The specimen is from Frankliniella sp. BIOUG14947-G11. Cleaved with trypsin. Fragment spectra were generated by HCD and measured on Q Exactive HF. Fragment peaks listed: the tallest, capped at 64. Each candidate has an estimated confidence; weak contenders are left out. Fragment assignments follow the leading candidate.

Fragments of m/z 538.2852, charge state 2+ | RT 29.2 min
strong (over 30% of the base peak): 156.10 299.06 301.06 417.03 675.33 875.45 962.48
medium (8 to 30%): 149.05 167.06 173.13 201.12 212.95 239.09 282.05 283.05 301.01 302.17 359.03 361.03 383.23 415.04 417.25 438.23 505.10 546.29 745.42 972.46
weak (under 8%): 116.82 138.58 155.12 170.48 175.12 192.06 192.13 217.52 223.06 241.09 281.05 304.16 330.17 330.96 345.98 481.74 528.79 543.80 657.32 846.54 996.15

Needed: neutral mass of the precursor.
Neutral mass: 1074.556 Da; formula: (m/z − 1.00728) × 2.

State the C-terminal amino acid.
Arginine, written R.

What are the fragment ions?
175.12 y1
304.16 y2
417.25 y3
546.29 y4
675.33 y5
875.45 y6
438.23 y6++
962.48 y7
481.74 y7++
201.12 b2
330.17 b5++
657.32 y5-H2O
383.23 b3-H2O
173.13 a2

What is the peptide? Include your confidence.
LSK(lac)EEIER
Match confidence: 90%

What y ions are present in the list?
y1, y2, y3, y4, y5, y6 and y7.

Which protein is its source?
Heat shock 70 kDa protein cognate 4 (LOC113213145, A0A6J1T8A0, Frankliniella occidentalis), residues 509 to 516 (shared; other genes: 4).

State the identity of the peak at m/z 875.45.
The signal at m/z 875.45 is annotated y6: the last 6 residues (KEEIER), charge 1+.

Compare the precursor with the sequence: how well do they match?
Theoretical m/z = 538.2851, thus error = +0.1 ppm.